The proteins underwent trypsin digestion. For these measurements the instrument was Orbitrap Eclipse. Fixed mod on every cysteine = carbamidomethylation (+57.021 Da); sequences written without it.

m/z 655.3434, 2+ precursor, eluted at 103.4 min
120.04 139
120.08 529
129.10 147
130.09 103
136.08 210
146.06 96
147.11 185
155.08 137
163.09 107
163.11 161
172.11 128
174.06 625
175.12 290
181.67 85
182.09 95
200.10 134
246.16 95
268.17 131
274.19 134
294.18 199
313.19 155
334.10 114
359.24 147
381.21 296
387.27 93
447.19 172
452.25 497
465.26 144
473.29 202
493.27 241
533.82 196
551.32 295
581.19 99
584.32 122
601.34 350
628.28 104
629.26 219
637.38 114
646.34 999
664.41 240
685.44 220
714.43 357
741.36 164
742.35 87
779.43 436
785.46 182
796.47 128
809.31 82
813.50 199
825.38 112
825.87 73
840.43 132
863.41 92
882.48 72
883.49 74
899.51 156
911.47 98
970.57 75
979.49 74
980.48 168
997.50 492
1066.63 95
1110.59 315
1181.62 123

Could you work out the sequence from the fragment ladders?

Precursor m/z 655.3434, charge 2+, neutral mass 1308.672 Da.

Here is the y series, read from the C-terminus and starting from water plus a proton (19.018):
y1 147.11: +128.09 = K
y2 294.18: +147.07 = F
y3 381.21: +87.03 = S
y4 452.25: +71.04 = A
y5 551.32: +99.07 = V
y6 664.41: +113.09 = L/I
y7 779.43: +115.02 = D
y(n) 997.50: +218.07 = possibly A + M(+15.99), or M + S (order not shown)
y(n) 1110.59: +113.09 = L/I
y(n) 1181.62: +71.03 = A
MH+ - last y ion: 128.06 = Q

Here is the b series, read from the N-terminus and starting from a proton (1.007):
b2 200.10: +199.09 = possibly A + Q (order not shown)
b3 313.19: +113.09 = L/I

Combined: QAL(218.07 Da)DLVASFK. These steps give only the mass of each gap. L = Leu or Ile.

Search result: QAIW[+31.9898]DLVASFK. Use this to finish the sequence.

218.07 Da is W[+31.9898], whose residues add up to 218.069.
Total: 1308.671 Da calculated, 1308.672 Da from the precursor.

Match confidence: probable, 90%
Fragment annotation:
- prec-18(2+), 646.34
- Imm-F, 120.08
- y4, 452.25
- y8, 997.50
- y7, 779.43
- y9, 1110.59
- y3, 381.21
- y5, 551.32
- y6, 664.41
- b5-17, 629.26
- y2, 294.18
- y1, 147.11
- internal-IW[+31.9898]D, 447.19
- y8-17, 980.48
- b6-18, 741.36
- b3, 313.19
- y1-18, 129.10
- b2, 200.10
- b7-18, 840.43
- a2, 172.11
- y10, 1181.62
- internal-W[+31.9898]D, 334.10
- b5-18, 628.28
- y1-17, 130.09
- b8-18, 911.47
- b2-18, 182.09
- b6-17, 742.35
- y8-18, 979.49